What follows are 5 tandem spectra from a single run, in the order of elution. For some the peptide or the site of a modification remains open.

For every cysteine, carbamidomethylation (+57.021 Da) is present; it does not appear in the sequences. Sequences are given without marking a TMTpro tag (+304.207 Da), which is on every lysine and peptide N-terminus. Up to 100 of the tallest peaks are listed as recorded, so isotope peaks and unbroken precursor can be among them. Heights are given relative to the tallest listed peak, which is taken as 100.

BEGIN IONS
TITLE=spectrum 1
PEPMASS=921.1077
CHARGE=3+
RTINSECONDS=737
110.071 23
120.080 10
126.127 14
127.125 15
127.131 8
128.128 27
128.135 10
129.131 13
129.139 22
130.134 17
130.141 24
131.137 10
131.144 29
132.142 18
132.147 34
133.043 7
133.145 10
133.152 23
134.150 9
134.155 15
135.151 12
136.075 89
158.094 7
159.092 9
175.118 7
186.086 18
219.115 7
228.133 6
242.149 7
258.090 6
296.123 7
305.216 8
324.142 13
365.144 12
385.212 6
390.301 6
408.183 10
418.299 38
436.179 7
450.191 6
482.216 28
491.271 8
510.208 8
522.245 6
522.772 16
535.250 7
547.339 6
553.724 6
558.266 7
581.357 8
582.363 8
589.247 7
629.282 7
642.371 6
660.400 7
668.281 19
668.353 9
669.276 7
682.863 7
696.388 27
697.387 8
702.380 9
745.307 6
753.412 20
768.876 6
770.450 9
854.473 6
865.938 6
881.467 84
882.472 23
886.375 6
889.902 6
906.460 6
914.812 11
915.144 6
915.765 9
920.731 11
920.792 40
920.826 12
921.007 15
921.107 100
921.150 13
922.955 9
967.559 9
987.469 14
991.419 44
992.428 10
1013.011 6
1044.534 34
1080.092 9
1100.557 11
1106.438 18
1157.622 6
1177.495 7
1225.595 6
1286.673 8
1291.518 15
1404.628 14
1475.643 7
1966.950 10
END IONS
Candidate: IYDGQYLQALNADWHADCFR at M+1
Reliability: firm, 99%
Calculated monoisotopic mass: 2759.3087 Da; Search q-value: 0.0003; Order taken from the database: W14-H15, A16-D17, C18-F19
Assigned peaks: 110.071 -> immonium H | 120.080 -> immonium F | 126.127 -> reporter | 127.125 -> reporter | 127.131 -> reporter | 128.128 -> reporter | 128.135 -> reporter | 129.131 -> reporter | 129.139 -> reporter | 130.134 -> reporter | 130.141 -> reporter | 131.137 -> reporter | 131.144 -> reporter | 132.142 -> reporter | 132.147 -> reporter | 133.043 -> immonium C(cam) | 133.145 -> reporter | 133.152 -> reporter | 134.150 -> reporter | 134.155 -> reporter | 135.151 -> reporter | 136.075 -> immonium Y | 158.094 -> y1-NH3+ | 159.092 -> immonium W | 175.118 -> y1+ | 186.086 -> int(GQ) | 228.133 -> int(LN) | 242.149 -> int(LQ) | 305.216 -> whole tag | 390.301 -> a1+ | 418.299 -> b1+ | 482.216 -> y3+ | 510.208 -> int(ADWH) | 553.724 -> y8++ | 581.357 -> b2+ | 582.363 -> b2+ 13C | 589.247 -> y9++ | 668.281 -> y5+ | 696.388 -> b3+ | 697.387 -> b3+ 13C | 753.412 -> b4+ | 881.467 -> b5+ | 882.472 -> b5+ 13C | 991.419 -> y7+ | 992.428 -> y7+ 13C | 1044.534 -> b6+ | 1106.438 -> y8+ | 1157.622 -> b7+ | 1177.495 -> y9+ | 1291.518 -> y10+ | 1404.628 -> y11+ | 1475.643 -> y12+

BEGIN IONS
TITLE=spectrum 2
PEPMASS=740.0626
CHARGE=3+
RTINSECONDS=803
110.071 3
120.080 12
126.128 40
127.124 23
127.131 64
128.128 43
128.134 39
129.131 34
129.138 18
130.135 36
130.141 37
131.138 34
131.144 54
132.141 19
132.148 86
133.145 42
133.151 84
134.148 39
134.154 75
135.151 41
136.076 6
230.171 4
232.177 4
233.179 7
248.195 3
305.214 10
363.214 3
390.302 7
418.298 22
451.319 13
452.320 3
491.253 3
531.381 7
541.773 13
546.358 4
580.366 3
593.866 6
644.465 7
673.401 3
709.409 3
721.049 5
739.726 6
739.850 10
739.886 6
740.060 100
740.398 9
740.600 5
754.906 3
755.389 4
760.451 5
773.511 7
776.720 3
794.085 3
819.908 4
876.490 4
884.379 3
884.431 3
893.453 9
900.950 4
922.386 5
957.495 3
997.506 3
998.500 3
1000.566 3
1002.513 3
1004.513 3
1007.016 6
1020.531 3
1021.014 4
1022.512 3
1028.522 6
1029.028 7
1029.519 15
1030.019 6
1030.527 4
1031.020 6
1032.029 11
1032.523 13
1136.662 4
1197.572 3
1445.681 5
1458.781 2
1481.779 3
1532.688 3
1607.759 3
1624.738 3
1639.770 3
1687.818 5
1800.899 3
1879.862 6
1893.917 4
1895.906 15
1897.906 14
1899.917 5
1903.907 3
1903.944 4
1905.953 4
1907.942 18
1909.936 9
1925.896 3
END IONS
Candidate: LLLEFTDTSYEEK, carrying a sodium ion in place of a proton (+21.982 Da) at an undetermined site
Reliability: good, 90%
Assigned peaks: 120.080 -> immonium F | 126.128 -> reporter | 127.124 -> reporter | 127.131 -> reporter | 128.128 -> reporter | 128.134 -> reporter | 129.131 -> reporter | 129.138 -> reporter | 130.135 -> reporter | 130.141 -> reporter | 131.138 -> reporter | 131.144 -> reporter | 132.141 -> reporter | 132.148 -> reporter | 133.145 -> reporter | 133.151 -> reporter | 134.148 -> reporter | 134.154 -> reporter | 135.151 -> reporter | 136.076 -> immonium Y | 305.214 -> whole tag | 390.302 -> a1+ | 418.298 -> b1+ | 451.319 -> y1+ | 452.320 -> y1+ 13C | 491.253 -> y5++ | 531.381 -> b2+ | 541.773 -> y6++ | 580.366 -> y2+ | 644.465 -> b3+ | 773.511 -> b4+ | 900.950 -> y12++ | 1136.662 -> b7+ | 1197.572 -> y7+ | 1445.681 -> y9+ | 1687.818 -> y11+ | 1800.899 -> y12+

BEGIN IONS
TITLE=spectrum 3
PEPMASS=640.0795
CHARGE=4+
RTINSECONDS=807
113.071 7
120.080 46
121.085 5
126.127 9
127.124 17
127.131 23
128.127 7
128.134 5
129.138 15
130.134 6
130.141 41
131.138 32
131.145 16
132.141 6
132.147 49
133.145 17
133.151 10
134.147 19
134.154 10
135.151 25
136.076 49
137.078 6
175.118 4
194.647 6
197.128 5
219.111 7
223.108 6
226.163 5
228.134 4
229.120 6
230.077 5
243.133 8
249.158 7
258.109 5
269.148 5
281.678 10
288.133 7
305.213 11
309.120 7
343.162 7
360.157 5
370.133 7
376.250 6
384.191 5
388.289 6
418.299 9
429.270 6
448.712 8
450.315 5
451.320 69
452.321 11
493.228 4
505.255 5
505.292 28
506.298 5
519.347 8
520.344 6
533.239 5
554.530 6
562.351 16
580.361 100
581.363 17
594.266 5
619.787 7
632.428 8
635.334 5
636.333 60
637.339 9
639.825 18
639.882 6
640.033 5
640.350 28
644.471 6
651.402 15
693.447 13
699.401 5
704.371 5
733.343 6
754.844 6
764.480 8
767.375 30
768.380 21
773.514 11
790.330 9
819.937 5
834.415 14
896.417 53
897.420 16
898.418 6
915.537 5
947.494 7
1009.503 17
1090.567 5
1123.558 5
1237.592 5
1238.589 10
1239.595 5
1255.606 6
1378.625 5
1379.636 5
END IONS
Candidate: AEMMELN(deam)DRFASYIEK at M+1
Reliability: fair, 80%
Close rivals: AEMMELNDRFASYIEK at M+2 [speculative, 10%]
Assigned peaks (best match): 120.080 -> immonium F | 121.085 -> immonium F 13C | 126.127 -> reporter | 127.124 -> reporter | 127.131 -> reporter | 128.127 -> reporter | 128.134 -> reporter | 129.138 -> reporter | 130.134 -> reporter | 130.141 -> reporter | 131.138 -> reporter | 131.145 -> reporter | 132.141 -> reporter | 132.147 -> reporter | 133.145 -> reporter | 133.151 -> reporter | 134.147 -> reporter | 134.154 -> reporter | 135.151 -> reporter | 136.076 -> immonium Y | 137.078 -> immonium Y 13C | 219.111 -> int(FA) | 226.163 -> y1++ | 229.120 -> int(LN(deam)) | 243.133 -> int(EL) | 281.678 -> y2-H2O++ | 305.213 -> whole tag | 376.250 -> b1+ | 451.320 -> y1+ | 452.321 -> y1+ 13C | 493.228 -> int(SYIE) | 505.292 -> b2+ | 506.298 -> b2+ 13C | 562.351 -> y2-H2O+ | 580.361 -> y2+ | 581.363 -> y2+ 13C | 635.334 -> precursor-H2O++++ | 636.333 -> b3+ | 637.339 -> b3+ 13C | 639.825 -> precursor++++ | 693.447 -> y3+ | 767.375 -> b4+ | 768.380 -> b4+ 13C | 896.417 -> b5+ | 897.420 -> b5+ 13C | 898.418 -> b5+ 13C2 | 1009.503 -> b6+ | 1378.625 -> b9-NH3+ | 1379.636 -> b9-NH3+ 13C

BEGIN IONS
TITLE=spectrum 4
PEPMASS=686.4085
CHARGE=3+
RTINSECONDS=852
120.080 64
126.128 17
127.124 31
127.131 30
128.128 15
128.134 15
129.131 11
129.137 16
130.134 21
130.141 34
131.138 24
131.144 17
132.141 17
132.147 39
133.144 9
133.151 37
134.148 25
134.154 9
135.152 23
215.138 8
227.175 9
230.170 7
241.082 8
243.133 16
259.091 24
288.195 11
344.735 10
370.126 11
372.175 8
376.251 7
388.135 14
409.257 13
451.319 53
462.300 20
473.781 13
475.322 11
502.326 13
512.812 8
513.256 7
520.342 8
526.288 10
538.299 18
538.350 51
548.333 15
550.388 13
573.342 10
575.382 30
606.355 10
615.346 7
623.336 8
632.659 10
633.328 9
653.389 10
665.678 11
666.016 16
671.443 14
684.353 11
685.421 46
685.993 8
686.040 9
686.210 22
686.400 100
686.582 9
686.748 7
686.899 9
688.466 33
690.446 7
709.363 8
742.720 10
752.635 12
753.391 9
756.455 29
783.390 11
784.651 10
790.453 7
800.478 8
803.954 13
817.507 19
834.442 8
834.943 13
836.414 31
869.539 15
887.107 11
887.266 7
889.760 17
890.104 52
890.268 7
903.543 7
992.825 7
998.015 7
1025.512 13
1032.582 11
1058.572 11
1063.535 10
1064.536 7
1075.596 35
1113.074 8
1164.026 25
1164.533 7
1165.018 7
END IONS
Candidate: R(cit)LLEEEIIAFSK
Reliability: good, 90%
Calculated monoisotopic mass: 2056.2065 Da; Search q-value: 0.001; Order taken from the database: A9-F10
Assigned peaks: 120.080 -> immonium F | 126.128 -> reporter | 127.124 -> reporter | 127.131 -> reporter | 128.128 -> reporter | 128.134 -> reporter | 129.131 -> reporter | 129.137 -> reporter | 130.134 -> reporter | 130.141 -> reporter | 131.138 -> reporter | 131.144 -> reporter | 132.141 -> reporter | 132.147 -> reporter | 133.144 -> reporter | 133.151 -> reporter | 134.148 -> reporter | 134.154 -> reporter | 135.152 -> reporter | 288.195 -> b2++ | 344.735 -> b3++ | 370.126 -> int(EEE-H2O) | 372.175 -> int(LEE) | 388.135 -> int(EEE) | 409.257 -> b4++ | 451.319 -> y1+ | 462.300 -> b1+ | 473.781 -> b5++ | 520.342 -> y2-H2O+ | 538.299 -> b6++ | 538.350 -> y2+ | 575.382 -> b2+ | 671.443 -> b3-NH3+ | 688.466 -> b3+ | 756.455 -> y4+ | 800.478 -> b4-NH3+ | 803.954 -> b11++ | 817.507 -> b4+ | 869.539 -> y5+ | 1058.572 -> b6-NH3+ | 1075.596 -> b6+

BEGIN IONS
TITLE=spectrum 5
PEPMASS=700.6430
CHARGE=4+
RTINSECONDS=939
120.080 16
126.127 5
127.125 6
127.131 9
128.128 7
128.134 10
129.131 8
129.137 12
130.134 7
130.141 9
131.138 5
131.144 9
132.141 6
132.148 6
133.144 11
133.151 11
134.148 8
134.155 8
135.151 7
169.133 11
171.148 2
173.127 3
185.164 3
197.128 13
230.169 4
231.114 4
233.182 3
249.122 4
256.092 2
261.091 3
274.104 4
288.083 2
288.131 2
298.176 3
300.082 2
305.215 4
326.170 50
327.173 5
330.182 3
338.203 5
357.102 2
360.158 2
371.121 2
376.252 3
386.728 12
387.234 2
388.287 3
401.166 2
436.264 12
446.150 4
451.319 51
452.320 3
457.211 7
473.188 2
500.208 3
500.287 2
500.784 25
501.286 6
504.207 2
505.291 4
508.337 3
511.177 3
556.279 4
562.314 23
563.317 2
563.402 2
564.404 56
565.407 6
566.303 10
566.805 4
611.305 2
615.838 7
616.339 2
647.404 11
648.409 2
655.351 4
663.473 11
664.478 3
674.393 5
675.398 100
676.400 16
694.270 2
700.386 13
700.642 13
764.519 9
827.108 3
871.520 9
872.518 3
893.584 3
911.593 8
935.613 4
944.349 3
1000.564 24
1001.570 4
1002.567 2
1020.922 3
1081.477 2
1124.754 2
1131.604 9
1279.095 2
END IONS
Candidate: AEGIPVEMVVIGDDSAFTVLK at M+1
Reliability: firm, 99%
Calculated monoisotopic mass: 2797.5433 Da; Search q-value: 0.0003; Order taken from the database: P5-V6, V9-A16
Assigned peaks: 120.080 -> immonium F | 126.127 -> reporter | 127.125 -> reporter | 127.131 -> reporter | 128.128 -> reporter | 128.134 -> reporter | 129.131 -> reporter | 129.137 -> reporter | 130.134 -> reporter | 130.141 -> reporter | 131.138 -> reporter | 131.144 -> reporter | 132.141 -> reporter | 132.148 -> reporter | 133.144 -> reporter | 133.151 -> reporter | 134.148 -> reporter | 134.155 -> reporter | 135.151 -> reporter | 169.133 -> int(PV-CO) | 197.128 -> int(PV) | 231.114 -> int(MV) | 249.122 -> int(FT) | 256.092 -> int(DSA-H2O) | 261.091 -> int(EM) | 274.104 -> int(DSA) | 288.083 -> int(GDD) | 305.215 -> whole tag | 326.170 -> int(PVE) | 327.173 -> int(PVE) 13C | 330.182 -> int(MVV) | 360.158 -> int(VEM) | 376.252 -> b1+ | 401.166 -> int(IGDD) | 451.319 -> y1+ | 452.320 -> y1+ 13C | 457.211 -> int(PVEM) | 505.291 -> b2+ | 556.279 -> int(PVEMV) | 562.314 -> b3+ | 563.317 -> b3+ 13C | 564.404 -> y2+ | 565.407 -> y2+ 13C | 647.404 -> a4+ | 648.409 -> a4+ 13C | 655.351 -> int(PVEMVV) | 663.473 -> y3+ | 664.478 -> y3+ 13C | 675.398 -> b4+ | 676.400 -> b4+ 13C | 764.519 -> y4+ | 871.520 -> b6+ | 872.518 -> b6+ 13C | 893.584 -> y5-H2O+ | 911.593 -> y5+ | 1000.564 -> b7+ | 1001.570 -> b7+ 13C | 1002.567 -> b7+ 13C2 | 1131.604 -> b8+

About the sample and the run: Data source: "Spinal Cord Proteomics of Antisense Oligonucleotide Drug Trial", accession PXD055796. Origin (species): Homo sapiens. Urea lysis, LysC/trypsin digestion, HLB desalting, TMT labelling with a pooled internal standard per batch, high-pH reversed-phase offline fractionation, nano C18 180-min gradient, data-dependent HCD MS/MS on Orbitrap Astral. Experimental condition: run type: fraction series; material: spinal cord tissue; extract: high-pH reversed-phase peptide fraction; fraction: 86. The peptides result from digestion with trypsin. MS instrument: Orbitrap Astral | fragmentation: HCD.